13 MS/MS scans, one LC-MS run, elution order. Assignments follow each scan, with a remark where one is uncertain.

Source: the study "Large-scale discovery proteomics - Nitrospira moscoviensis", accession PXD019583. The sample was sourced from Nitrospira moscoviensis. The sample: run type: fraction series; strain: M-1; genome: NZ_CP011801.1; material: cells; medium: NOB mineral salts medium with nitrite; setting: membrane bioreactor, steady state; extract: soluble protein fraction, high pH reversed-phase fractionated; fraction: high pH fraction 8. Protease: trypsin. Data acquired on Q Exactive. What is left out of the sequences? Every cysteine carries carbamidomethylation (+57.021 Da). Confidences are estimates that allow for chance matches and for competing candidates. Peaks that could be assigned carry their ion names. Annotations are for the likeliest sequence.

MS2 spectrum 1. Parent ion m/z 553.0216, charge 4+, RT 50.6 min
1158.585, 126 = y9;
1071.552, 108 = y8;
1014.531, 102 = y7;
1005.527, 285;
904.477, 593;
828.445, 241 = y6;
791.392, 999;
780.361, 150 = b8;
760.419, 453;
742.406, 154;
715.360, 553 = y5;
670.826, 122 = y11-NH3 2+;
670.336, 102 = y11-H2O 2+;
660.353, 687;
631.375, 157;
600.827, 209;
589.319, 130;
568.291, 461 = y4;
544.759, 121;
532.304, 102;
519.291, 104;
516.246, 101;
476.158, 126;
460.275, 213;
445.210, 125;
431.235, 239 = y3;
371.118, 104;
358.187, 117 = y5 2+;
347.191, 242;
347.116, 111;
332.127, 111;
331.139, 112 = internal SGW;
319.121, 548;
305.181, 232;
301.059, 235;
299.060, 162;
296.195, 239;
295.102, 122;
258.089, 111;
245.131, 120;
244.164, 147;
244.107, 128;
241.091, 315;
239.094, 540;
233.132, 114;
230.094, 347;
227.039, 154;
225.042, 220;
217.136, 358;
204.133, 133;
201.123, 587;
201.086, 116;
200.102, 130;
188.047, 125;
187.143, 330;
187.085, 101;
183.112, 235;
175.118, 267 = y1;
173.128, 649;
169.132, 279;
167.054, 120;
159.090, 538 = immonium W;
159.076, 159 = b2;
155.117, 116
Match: TGVGHEQAAQASGWLFHQQR as its M+1 isotope, very strong

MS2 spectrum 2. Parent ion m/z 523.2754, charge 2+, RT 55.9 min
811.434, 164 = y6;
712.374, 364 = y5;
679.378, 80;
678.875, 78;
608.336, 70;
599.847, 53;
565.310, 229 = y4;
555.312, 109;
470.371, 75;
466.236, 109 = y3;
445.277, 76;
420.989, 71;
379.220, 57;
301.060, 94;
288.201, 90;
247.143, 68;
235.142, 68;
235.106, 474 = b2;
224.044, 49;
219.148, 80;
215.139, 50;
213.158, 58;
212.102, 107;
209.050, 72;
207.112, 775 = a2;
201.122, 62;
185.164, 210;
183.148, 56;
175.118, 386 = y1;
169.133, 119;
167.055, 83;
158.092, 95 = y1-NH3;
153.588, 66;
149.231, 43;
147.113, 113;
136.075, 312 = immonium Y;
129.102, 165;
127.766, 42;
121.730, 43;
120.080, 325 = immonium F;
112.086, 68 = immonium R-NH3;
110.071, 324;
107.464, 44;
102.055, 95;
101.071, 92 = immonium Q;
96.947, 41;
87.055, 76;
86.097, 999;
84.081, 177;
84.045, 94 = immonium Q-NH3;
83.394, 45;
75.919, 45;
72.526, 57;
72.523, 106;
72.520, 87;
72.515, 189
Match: SFVFVYQR, very strong

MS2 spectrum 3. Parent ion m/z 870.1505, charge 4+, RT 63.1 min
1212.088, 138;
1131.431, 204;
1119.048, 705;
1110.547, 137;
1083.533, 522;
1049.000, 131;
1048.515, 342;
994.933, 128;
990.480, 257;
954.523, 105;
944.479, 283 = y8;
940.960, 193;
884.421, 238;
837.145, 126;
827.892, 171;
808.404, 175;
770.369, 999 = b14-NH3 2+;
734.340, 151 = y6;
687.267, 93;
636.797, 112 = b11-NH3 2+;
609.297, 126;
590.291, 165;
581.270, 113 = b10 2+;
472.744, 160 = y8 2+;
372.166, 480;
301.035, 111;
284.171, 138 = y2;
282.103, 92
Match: AFTNPLHENHQPGIYHCAGCDLPLFSSEHK as its M+1 isotope, weak

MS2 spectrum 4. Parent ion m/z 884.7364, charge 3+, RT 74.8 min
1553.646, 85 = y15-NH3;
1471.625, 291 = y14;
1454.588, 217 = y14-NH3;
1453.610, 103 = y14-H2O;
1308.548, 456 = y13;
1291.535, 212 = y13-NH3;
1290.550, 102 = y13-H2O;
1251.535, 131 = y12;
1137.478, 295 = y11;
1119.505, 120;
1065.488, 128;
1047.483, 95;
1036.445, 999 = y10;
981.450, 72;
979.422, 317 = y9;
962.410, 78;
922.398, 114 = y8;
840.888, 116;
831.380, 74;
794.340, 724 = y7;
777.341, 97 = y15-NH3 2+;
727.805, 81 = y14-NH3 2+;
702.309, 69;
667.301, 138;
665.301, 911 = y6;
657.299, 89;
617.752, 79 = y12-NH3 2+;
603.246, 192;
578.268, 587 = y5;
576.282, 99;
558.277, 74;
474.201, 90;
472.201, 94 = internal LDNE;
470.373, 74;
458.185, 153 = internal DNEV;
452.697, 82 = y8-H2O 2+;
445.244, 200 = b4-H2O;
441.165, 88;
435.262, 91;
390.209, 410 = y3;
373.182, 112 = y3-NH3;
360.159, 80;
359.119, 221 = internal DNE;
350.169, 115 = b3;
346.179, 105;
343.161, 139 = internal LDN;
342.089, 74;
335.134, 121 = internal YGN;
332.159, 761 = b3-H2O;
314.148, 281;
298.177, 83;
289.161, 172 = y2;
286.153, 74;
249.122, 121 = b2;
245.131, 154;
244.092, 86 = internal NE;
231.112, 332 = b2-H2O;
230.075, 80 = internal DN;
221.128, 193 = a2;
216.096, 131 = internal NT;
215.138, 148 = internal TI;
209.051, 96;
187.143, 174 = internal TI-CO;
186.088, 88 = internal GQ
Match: FTTIM[Oxidation]LDNEVYGNTGGQESGMTNR as its M+1 isotope, strong; else FTTIM[Oxidation]LDN[Deamidated]EVYGNTGGQESGMTNR, very weak
The extra dalton could be deamidation or an isotope peak.

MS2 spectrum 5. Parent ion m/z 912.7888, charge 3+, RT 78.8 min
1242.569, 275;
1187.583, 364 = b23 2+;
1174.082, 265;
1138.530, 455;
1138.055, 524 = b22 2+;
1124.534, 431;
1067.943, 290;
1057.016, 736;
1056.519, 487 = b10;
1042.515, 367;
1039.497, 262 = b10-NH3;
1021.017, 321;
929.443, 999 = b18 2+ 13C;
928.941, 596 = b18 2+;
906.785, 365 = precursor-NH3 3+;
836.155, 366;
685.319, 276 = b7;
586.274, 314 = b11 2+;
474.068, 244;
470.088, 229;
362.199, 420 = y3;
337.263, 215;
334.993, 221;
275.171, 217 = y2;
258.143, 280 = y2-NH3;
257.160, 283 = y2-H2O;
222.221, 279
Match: GLRGDADTNRDGEVTLGELAAYVSQK as its M+1 isotope, strong

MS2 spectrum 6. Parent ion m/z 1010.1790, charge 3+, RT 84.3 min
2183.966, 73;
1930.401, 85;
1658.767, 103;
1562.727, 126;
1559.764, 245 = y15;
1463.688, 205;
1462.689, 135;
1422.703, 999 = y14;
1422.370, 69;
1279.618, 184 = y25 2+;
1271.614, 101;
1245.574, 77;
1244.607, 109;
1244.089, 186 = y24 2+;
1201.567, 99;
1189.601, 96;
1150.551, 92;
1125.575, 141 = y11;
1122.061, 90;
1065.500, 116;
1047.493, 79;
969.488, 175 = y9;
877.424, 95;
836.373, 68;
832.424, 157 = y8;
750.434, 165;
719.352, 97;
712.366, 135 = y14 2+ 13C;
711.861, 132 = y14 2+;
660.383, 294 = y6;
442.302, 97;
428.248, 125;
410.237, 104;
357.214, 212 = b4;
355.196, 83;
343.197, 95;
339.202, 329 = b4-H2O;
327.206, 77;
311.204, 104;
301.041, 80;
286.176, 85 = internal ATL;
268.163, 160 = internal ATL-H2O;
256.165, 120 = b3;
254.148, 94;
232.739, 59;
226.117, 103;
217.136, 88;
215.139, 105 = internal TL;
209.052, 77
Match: IAATLASTGTSSFFLHPAEGVHGDLGMLAR as its M+1 isotope, strong

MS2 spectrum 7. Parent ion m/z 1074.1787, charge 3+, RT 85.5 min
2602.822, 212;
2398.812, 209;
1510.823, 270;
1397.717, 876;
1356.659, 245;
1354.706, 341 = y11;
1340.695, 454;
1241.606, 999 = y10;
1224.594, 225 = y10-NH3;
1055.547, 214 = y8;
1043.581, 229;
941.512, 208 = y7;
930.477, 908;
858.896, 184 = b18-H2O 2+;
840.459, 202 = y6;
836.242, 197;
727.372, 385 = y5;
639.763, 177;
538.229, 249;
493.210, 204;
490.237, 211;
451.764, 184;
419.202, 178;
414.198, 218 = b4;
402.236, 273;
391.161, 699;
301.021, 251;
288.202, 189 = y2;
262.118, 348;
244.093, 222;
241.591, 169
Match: VGEQVAEGHPIGETGDTGMIGENTLYFELR as its M+1 isotope, strong

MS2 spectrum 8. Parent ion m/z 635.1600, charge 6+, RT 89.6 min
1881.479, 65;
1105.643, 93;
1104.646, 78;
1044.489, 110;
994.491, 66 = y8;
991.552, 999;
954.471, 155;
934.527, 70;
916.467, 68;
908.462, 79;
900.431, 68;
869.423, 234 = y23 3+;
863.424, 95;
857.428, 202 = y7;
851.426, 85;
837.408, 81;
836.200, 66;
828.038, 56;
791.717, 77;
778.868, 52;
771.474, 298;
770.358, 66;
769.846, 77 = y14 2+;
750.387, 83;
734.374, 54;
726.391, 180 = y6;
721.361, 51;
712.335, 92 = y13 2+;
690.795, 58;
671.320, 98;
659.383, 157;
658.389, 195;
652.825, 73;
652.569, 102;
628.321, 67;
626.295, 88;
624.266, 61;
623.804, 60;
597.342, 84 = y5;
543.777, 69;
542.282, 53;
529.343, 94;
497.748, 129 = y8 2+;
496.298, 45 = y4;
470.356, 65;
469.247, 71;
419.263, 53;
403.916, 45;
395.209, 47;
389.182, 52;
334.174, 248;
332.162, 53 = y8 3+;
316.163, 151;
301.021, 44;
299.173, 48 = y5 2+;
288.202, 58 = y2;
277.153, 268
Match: EPPTITLFSVLPHTRPPWPVDAASAEHMETHALR as its M+2 isotope, strong

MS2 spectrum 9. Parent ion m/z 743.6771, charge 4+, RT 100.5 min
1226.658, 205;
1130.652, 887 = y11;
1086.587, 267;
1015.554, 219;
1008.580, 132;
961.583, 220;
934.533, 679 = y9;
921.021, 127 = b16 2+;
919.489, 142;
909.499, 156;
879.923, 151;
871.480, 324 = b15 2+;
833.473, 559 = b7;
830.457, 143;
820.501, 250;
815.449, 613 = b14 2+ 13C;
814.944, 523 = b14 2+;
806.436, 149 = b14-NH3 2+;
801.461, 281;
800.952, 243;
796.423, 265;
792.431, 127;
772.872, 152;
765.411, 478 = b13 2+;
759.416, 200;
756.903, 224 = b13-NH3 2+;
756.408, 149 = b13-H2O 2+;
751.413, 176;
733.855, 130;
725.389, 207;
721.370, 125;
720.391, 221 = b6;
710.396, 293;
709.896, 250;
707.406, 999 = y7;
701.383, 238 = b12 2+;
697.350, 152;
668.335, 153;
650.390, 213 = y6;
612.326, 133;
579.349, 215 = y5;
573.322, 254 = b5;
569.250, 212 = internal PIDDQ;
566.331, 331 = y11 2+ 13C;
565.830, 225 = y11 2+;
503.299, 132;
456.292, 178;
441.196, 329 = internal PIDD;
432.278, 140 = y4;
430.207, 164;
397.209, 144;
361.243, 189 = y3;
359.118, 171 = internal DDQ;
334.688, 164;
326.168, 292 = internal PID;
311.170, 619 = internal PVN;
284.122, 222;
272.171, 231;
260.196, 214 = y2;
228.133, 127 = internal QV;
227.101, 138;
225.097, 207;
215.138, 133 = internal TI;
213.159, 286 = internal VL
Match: KTITEFLKPIDDQVLVPVNLGAFATIK as its M+1 isotope, very strong

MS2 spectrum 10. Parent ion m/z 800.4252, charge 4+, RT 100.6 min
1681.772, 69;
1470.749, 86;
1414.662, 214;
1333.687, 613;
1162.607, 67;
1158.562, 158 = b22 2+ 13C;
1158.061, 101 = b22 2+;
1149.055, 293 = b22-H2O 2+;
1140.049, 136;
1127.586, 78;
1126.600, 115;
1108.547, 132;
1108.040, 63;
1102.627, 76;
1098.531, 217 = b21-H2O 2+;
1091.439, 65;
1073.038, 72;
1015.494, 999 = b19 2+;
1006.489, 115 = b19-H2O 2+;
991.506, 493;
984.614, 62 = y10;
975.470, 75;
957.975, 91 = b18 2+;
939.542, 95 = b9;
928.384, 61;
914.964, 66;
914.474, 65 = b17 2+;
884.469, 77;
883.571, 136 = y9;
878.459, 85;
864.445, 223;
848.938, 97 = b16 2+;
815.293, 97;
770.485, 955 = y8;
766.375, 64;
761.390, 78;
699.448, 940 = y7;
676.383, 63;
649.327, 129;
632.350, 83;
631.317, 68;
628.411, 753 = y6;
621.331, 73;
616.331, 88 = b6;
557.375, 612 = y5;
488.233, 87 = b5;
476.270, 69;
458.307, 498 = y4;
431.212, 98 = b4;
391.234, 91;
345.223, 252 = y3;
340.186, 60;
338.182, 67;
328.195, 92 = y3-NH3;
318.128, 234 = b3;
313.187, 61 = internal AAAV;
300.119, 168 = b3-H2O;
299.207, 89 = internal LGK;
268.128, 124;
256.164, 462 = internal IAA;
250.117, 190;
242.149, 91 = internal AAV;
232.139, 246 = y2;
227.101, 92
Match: STELGKPILYLTGAHDMSDPSTIAAAVILGR as its M+1 isotope, very strong

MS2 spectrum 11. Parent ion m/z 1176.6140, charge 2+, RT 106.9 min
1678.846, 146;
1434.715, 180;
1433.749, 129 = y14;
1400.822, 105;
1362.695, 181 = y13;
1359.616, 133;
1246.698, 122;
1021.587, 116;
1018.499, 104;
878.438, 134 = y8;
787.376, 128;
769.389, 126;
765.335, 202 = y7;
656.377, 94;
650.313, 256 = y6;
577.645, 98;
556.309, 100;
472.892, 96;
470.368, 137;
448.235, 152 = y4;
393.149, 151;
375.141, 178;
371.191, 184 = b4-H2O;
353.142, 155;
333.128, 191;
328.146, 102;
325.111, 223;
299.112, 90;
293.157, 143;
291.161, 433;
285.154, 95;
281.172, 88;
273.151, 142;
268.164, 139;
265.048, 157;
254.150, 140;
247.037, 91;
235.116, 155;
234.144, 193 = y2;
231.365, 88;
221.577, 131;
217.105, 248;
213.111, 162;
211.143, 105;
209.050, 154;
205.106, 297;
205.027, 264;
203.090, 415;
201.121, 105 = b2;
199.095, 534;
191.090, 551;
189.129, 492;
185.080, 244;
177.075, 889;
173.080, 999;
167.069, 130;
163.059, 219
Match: LSSTLATMLASGVQLLDAMDVSK as its M+1 isotope, strong

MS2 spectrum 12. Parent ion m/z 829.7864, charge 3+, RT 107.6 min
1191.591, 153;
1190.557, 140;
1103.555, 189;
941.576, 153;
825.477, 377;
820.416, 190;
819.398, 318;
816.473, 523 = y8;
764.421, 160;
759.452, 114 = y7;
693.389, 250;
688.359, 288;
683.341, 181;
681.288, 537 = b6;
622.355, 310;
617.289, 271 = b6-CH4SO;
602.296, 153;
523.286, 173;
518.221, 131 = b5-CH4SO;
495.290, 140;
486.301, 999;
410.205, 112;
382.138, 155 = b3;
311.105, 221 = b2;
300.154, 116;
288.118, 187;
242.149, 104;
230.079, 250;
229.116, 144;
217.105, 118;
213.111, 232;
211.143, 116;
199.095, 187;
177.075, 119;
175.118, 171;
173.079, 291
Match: YM[Oxidation]AEAVPPGTGLVAALLGLTADIVK as its M+1 isotope, weak

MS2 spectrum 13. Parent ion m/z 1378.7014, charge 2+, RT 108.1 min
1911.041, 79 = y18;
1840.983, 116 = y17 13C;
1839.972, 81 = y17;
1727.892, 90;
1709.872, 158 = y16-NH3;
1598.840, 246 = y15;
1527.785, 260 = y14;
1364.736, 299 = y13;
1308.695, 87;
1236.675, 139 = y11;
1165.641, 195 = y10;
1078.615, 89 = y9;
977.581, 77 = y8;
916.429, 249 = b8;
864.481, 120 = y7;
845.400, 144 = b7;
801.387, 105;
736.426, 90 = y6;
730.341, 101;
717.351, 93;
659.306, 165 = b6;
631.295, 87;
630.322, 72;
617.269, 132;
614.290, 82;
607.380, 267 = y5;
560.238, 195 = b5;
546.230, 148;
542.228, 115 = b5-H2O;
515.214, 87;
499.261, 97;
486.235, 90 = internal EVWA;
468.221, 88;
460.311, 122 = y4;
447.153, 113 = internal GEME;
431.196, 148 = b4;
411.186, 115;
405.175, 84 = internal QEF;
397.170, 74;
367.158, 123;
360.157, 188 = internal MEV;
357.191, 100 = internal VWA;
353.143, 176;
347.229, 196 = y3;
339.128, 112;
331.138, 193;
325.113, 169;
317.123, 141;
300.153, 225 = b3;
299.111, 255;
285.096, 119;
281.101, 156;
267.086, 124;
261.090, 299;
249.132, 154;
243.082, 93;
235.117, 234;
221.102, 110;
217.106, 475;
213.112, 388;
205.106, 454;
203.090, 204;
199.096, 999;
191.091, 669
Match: LGEMEVWALQAYGAASTLQEFLTVK as its M+1 isotope, very strong